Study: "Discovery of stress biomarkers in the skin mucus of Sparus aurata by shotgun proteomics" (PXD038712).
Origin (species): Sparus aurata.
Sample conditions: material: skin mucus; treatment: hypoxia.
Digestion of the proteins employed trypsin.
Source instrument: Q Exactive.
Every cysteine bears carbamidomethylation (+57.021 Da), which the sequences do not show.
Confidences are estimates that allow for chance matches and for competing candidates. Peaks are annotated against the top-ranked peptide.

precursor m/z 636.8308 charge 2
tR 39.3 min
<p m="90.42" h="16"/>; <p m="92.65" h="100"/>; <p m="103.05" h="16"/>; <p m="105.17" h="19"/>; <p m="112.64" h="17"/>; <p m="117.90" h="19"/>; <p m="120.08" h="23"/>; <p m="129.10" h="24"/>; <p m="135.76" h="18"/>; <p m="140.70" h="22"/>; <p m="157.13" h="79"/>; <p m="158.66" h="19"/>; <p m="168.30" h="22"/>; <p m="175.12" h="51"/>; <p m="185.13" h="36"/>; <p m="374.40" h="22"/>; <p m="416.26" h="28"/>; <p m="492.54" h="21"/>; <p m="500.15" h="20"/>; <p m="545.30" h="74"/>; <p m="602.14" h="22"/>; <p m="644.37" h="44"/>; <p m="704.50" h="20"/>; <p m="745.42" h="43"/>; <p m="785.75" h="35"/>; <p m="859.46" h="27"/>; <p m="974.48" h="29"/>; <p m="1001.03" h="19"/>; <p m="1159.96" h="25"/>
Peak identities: 175.12 (y1), 416.26 (y3), 545.30 (y4), 644.37 (y5), 745.42 (y6), 859.46 (y7), 974.48 (y8), 185.13 (b2), 157.13 (a2)
Shortlist:
- ALNDNTVELQR: near certain
Modified residues: none; Matched intensity: 45%; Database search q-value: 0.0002